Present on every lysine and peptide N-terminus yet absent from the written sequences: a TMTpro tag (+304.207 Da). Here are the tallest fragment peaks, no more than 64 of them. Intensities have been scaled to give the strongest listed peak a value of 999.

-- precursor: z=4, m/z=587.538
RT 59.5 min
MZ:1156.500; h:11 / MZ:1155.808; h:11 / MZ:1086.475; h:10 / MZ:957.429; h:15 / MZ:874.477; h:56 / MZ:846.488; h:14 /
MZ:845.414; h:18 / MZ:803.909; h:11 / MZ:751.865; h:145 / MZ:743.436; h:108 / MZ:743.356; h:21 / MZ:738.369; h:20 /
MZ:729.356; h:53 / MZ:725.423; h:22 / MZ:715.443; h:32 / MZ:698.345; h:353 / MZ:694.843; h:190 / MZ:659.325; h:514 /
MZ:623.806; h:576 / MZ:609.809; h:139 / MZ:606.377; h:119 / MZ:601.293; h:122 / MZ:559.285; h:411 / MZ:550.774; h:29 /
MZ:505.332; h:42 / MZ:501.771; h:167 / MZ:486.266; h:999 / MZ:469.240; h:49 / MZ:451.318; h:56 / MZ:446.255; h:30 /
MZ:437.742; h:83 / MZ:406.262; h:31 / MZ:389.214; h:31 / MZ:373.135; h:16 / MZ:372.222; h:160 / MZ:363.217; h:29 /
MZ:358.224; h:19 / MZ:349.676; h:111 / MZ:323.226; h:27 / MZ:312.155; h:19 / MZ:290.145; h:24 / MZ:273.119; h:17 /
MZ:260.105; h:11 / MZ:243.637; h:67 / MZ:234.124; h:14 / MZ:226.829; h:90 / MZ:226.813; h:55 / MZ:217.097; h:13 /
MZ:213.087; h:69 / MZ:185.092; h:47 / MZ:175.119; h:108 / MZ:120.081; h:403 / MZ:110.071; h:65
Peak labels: y1 at 175.119, y2 at 290.145, y3 at 389.214, y4 at 486.266, y4^2 at 243.637, y5 at 601.293, y6 at 698.345, y6^2 at 349.676, y7 at 845.414, b1 at 406.262, b2 at 505.332, b3 at 606.377, b4 at 743.436, b4^2 at 372.222, b5 at 874.477, b5^2 at 437.742, b6^2 at 501.771, b7^2 at 559.285, b8^2 at 623.806, b9^2 at 659.325, b10^2 at 694.843, b11^2 at 751.865, y2-NH3 at 273.119, y4-NH3 at 469.240, b4-H2O at 725.423, b4-H2O^2 at 363.217, b7-NH3^2 at 550.774, b11-NH3^2 at 743.356, a4 at 715.443, int PD-CO at 185.092, int PD at 213.087, int MQ at 260.105, int DPV at 312.155, int QDE at 373.135, immonium H at 110.071, immonium F at 120.081
Sequences that fit:
1. TVTHMQDEAANFPDPVDR | 99%
Theoretical neutral mass: 2346.1235 Da
Matched intensity: 90%
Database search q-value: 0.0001
Precursor neutral mass: 2346.123 Da

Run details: Digest: trypsin. Spectra were acquired on Orbitrap Fusion Lumos.